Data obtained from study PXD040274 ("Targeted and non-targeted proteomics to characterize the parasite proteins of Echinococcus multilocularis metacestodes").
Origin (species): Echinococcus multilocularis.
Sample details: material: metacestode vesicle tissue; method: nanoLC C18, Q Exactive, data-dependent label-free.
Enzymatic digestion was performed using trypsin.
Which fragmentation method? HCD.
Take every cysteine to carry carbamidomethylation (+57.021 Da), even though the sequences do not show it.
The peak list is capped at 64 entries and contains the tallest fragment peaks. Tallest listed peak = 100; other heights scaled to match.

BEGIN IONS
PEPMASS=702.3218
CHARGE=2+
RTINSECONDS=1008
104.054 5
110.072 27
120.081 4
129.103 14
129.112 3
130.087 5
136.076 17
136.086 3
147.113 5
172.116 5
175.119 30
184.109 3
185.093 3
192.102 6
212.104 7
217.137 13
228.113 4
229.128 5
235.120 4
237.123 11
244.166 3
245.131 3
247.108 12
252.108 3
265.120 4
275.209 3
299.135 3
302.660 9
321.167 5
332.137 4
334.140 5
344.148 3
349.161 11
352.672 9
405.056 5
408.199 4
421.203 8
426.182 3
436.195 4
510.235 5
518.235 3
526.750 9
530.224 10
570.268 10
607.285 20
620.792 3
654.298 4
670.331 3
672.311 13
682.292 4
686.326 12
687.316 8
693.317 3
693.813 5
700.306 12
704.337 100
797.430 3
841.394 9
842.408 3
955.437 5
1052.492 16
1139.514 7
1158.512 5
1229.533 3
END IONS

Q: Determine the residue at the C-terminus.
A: Arginine (R)

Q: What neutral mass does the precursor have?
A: Neutral mass = 2 × (m/z − 1.00728) = 1402.629 Da.

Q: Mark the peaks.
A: 175.119 y1+, 510.235 y4+, 607.285 y5+, 704.337 y6+, 352.672 y6++, 841.394 y7+, 421.203 y7++, 955.437 y8+, 1052.492 y9+, 526.750 y9++, 1139.514 y10+, 570.268 y10++, 620.792 y11++, 265.120 b2+, 700.306 b6+, 1229.533 b11+, 686.326 y6-H2O+, 687.316 y6-NH3+, 518.235 y9-NH3++, 247.108 b2-H2O+, 334.140 b3-H2O+, 682.292 b6-H2O+, 237.123 a2+, 672.311 a6+, 693.317 precursor-H2O++, 693.813 precursor-NH3++, 184.109 internal PN-CO, 185.093 internal SP, 212.104 internal PN, 235.120 internal HP, 252.108 internal NH, 299.135 internal SPN, 349.161 internal PNH, 436.195 internal SPNH, 530.224 internal PPGYD, 110.072 Imm-H, 129.112 Imm-R, 136.076 Imm-Y

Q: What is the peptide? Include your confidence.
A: YTSPNHPPGYDR (0.99)